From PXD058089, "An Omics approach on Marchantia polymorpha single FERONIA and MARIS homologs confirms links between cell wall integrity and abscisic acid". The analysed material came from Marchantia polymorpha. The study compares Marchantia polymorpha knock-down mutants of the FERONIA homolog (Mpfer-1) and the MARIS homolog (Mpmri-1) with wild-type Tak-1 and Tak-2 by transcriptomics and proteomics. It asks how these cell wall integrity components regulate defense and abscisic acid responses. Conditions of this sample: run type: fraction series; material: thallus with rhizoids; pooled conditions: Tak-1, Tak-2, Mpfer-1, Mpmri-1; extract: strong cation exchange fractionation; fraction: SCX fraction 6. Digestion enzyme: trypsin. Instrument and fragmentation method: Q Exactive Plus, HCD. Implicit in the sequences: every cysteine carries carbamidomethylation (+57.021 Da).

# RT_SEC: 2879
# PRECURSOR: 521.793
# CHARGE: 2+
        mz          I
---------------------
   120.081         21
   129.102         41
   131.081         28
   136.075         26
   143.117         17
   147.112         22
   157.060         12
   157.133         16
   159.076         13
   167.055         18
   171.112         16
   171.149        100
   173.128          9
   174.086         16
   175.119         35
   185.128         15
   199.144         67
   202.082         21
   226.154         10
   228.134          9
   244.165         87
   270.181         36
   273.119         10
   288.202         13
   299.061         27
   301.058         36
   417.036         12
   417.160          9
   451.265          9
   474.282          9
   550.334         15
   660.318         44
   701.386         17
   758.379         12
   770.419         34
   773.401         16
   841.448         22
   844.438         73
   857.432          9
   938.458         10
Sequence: VVAISVDDPK
Posterior probability: 99%
Modifications: none
Calculated mass: 1041.5706 Da
Explained intensity: 56%
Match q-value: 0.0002
Source protein: inorganic diphosphatase (AXG93_2210s1200, A0A176VZA4)
Taxon: Marchantia polymorpha
Neutral mass: 1041.571 Da
Fragment annotation: {"y1-H2O": 129.102, "internal VA-CO": 143.117, "y1": 147.112, "internal AI-CO": 157.133, "internal VA": 171.112, "a2": 171.149, "internal AI": 185.128, "b2": 199.144, "y2-H2O": 226.154, "y2": 244.165, "b3": 270.181, "internal SVDD": 417.160, "y6": 660.318, "y7": 773.401, "y8": 844.438}